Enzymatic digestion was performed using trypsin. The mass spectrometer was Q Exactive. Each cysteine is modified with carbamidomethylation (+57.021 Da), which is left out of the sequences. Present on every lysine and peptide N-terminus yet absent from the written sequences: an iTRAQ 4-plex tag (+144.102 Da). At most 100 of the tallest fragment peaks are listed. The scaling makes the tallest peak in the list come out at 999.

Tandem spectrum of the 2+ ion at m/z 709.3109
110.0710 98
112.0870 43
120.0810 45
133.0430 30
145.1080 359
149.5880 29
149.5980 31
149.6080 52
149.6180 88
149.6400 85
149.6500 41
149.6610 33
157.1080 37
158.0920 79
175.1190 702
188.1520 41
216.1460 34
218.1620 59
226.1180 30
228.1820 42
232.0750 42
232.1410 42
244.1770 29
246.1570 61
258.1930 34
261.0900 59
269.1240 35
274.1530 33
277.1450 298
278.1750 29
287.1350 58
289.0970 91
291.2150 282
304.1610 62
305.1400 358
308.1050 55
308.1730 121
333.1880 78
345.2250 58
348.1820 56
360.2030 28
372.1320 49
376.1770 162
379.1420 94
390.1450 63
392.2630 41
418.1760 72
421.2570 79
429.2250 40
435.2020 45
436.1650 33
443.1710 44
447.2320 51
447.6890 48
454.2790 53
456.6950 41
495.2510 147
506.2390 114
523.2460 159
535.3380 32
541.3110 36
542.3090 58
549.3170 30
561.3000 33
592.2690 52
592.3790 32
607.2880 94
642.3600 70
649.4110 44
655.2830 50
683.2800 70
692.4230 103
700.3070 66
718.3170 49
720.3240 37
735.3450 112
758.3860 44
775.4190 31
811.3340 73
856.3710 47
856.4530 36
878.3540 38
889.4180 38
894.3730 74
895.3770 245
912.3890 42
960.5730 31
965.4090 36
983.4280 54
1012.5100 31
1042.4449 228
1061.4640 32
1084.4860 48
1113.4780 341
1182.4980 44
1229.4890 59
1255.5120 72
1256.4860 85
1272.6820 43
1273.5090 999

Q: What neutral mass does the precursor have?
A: 1416.607 Da, the result of (m/z minus 1.00728) times 2.

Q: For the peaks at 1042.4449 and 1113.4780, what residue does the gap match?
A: The spacing comes out at 71.0331. That corresponds to alanine (A), residue mass 71.0371.

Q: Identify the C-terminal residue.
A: Residue: arginine (R).

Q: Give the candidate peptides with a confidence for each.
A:
* CAFCQTAMER (prob. 99%)

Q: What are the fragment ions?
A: R-NH3 immonium = 112.0870, F immonium = 120.0810, C(cam) immonium = 133.0430, whole tag = 145.1080, y1-H2O = 157.1080, y1-NH3 = 158.0920, y1 = 175.1190, int(ME) = 261.0900, a1 = 277.1450, y2-NH3 = 287.1350, int(CQ) = 289.0970, y2 = 304.1610, b1 = 305.1400, int(FC) = 308.1050, a2 = 348.1820, int(CQT-H2O) = 372.1320, b2 = 376.1770, int(AFC) = 379.1420, int(CQT) = 390.1450, y3-NH3 = 418.1760, y3 = 435.2020, int(FCQ) = 436.1650, a3 = 495.2510, y4 = 506.2390, b3 = 523.2460, y5 = 607.2880, a4 = 655.2830, b4 = 683.2800, p-H2O²⁺ = 700.3070, y6-NH3 = 718.3170, y6 = 735.3450, b5 = 811.3340, y7-NH3 = 878.3540, b6-H2O = 894.3730, y7 = 895.3770, b6 = 912.3890, b7-H2O = 965.4090, b7 = 983.4280, y8 = 1042.4449, y9 = 1113.4780